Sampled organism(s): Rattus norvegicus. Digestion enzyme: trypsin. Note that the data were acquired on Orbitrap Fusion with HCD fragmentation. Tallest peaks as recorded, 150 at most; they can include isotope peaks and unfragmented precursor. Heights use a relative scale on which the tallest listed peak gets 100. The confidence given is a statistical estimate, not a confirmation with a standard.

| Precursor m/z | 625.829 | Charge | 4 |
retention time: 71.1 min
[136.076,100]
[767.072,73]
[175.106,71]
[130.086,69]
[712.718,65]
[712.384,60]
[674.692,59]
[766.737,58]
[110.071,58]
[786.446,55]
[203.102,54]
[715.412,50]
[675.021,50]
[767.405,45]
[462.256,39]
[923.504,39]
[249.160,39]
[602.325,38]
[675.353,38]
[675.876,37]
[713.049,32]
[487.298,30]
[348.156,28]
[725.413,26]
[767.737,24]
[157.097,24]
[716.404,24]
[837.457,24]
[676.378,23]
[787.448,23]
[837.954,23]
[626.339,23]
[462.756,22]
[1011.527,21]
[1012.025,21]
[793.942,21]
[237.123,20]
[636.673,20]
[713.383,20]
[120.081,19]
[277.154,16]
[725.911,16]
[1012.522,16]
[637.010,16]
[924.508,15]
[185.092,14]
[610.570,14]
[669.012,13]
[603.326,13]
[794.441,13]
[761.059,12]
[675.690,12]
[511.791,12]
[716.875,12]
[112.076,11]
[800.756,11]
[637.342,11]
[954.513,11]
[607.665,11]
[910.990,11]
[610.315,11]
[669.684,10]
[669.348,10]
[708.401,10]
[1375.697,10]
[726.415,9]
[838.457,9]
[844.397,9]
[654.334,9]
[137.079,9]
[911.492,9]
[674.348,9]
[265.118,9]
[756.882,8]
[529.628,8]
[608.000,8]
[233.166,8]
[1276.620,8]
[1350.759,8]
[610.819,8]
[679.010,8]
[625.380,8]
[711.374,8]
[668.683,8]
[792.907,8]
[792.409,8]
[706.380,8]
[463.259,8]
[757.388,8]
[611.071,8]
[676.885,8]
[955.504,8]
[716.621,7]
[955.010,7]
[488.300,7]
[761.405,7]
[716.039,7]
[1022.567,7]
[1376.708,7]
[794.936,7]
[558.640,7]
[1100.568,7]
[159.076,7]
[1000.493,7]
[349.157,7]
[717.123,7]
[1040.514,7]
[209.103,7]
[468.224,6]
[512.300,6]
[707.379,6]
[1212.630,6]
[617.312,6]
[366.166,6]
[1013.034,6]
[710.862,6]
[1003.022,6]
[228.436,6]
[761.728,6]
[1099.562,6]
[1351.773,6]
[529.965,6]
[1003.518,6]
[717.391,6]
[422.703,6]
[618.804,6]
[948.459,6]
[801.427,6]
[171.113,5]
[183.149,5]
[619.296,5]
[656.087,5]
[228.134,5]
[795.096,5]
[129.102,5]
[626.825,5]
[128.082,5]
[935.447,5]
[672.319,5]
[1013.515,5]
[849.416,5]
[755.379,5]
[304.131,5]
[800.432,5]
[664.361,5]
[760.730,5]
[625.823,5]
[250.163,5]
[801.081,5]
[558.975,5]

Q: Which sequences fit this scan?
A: TTYLNSFSHVGTGIVHAIN[+0.9840]NVVR (prob. 0.95)

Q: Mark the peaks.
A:
m/z 110.071: imm H
m/z 120.081: imm F
m/z 129.102: int(VG-CO)
m/z 136.076: imm Y
m/z 137.079: imm Y+i
m/z 157.097: int(VG)
m/z 159.076: int(GT)
m/z 171.113: int(GI)
m/z 175.106: a2
m/z 185.092: b2-H2O
m/z 203.102: b2
m/z 209.103: int(HA)
m/z 228.134: int(LN)
m/z 237.123: int(TY-CO)
m/z 249.160: int(YL-CO)
m/z 250.163: int(YL-CO)+i
m/z 265.118: int(TY)
m/z 277.154: int(YL)
m/z 348.156: b3-H2O
m/z 349.157: b3-H2O+i
m/z 366.166: b3
m/z 462.256: y8²⁺
m/z 462.756: y8²⁺+i
m/z 463.259: y8²⁺+2i
m/z 487.298: y4
m/z 488.300: y4+i
m/z 511.791: y9²⁺
m/z 529.628: y15³⁺
m/z 529.965: y15³⁺+i
m/z 558.640: y16³⁺
m/z 558.975: y16³⁺+i
m/z 602.325: y5
m/z 603.326: y5+i
m/z 607.665: y17³⁺
m/z 608.000: y17³⁺+i
m/z 636.673: y18³⁺
m/z 637.010: y18³⁺+i
m/z 637.342: y18³⁺+2i
m/z 674.692: y19³⁺
m/z 675.021: y19³⁺+i
m/z 675.353: y19³⁺+2i
m/z 675.690: y19³⁺+3i
m/z 675.876: y13²⁺
m/z 676.378: y13²⁺+i
m/z 676.885: y13²⁺+2i
m/z 712.384: y20³⁺
m/z 712.718: y20³⁺+i
m/z 713.049: y20³⁺+2i
m/z 713.383: y20³⁺+3i
m/z 715.412: y6
m/z 716.404: y14-H2O²⁺
m/z 725.413: y14²⁺
m/z 725.911: y14²⁺+i
m/z 726.415: y14²⁺+2i
m/z 766.737: y21³⁺
m/z 767.072: y21³⁺+i
m/z 767.405: y21³⁺+2i
m/z 767.737: y21³⁺+3i
m/z 786.446: y7
m/z 787.448: y7+i
m/z 793.942: y15²⁺
m/z 794.441: y15²⁺+i
m/z 794.936: y15²⁺+2i
m/z 837.457: y16²⁺
m/z 837.954: y16²⁺+i
m/z 838.457: y16²⁺+2i
m/z 849.416: b16-NH3²⁺
m/z 910.990: y17²⁺
m/z 911.492: y17²⁺+i
m/z 923.504: y8
m/z 924.508: y8+i
m/z 954.513: y18²⁺
m/z 955.010: y18²⁺+i
m/z 955.504: y18²⁺+2i
m/z 1003.022: y19-NH3²⁺
m/z 1003.518: y19-NH3²⁺+i
m/z 1011.527: y19²⁺
m/z 1012.025: y19²⁺+i
m/z 1012.522: y19²⁺+2i
m/z 1022.567: y9
m/z 1350.759: y13
m/z 1351.773: y13+i

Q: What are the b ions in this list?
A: b2 and b3.

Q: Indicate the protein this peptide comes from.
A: Collagen alpha-2(VI) chain (Col6a2, A6JKC0), residues 916 to 938.

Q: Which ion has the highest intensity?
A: For m/z 136.076, the assignment is imm Y: the immonium ion of tyrosine.